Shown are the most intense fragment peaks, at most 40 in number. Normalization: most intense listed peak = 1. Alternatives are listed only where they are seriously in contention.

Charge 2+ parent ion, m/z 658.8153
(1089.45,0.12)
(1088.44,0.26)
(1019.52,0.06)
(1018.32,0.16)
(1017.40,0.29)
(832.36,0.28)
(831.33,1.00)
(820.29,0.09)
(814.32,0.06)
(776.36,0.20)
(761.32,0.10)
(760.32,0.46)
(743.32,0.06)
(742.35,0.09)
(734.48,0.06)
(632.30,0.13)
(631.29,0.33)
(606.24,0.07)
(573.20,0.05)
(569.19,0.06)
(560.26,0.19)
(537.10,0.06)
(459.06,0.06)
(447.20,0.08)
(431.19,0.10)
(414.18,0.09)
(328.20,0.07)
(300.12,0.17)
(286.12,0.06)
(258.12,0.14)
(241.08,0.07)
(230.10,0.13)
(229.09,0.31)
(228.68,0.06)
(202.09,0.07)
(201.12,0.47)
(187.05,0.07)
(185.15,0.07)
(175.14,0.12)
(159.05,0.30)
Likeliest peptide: DIAWAEAEQQR
Est. probability: 99%
Chemical formula: C56H85N17O20 | Monoisotopic mass: 1315.6157 Da | Precursor error: +0.3 ppm | Matched intensity: 77% | Cleavages seen: 8 of 10 | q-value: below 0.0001 | Precursor neutral mass: 1315.616 Da
Peak assignments: y1 at 175.14, y3 at 431.19, y4 at 560.26, y5 at 631.29, y6 at 760.32, y7 at 831.33, y8 at 1017.40, y9 at 1088.44, b2 at 229.09, b3 at 300.12, y2-NH3 at 286.12, y3-NH3 at 414.18, y6-H2O at 742.35, y7-NH3 at 814.32, a2 at 201.12, imm(W) at 159.05, y5 M+1 at 632.30, y6 M+1 at 761.32, y7 M+1 at 832.36, y8 M+1 at 1018.32, y9 M+1 at 1089.45

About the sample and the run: Taxon: Trichodesmium erythraeum IMS101. Sample conditions: strain: IMS101. Proteins were cut into peptides with trypsin. Spectrometer: Orbitrap Fusion. Low-resolution MS/MS; allow 0.5 m/z on fragment masses.